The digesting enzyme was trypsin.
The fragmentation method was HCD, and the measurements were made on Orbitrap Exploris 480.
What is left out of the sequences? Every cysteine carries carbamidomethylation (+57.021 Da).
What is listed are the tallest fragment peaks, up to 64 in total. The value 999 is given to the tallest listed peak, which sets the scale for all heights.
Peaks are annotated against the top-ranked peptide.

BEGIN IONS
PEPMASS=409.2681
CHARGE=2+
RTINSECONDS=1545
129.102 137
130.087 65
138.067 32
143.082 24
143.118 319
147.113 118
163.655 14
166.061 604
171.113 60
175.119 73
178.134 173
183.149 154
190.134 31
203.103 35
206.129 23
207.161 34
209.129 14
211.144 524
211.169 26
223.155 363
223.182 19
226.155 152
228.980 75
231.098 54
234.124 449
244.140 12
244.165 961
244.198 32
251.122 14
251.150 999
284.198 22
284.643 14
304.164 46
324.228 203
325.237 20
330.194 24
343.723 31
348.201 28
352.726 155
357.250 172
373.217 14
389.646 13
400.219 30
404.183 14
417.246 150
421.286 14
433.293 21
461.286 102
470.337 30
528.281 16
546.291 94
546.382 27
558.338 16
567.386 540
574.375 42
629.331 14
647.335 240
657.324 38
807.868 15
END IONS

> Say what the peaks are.
* 129.102 = y1-H2O
* 130.087 = y1-NH3
* 147.113 = y1
* 183.149 = internal PL-CO
* 211.144 = internal PL
* 223.155 = a2
* 226.155 = y2-H2O
* 244.165 = y2
* 251.150 = b2
* 284.198 = y5++
* 324.228 = internal PLL
* 330.194 = b3-H2O
* 348.201 = b3
* 352.726 = y6++
* 357.250 = y3
* 433.293 = a4
* 461.286 = b4
* 470.337 = y4
* 567.386 = y5
* 574.375 = b5

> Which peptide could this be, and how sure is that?
LHPLLPK
Probability correct: 0.99
Other candidates: none found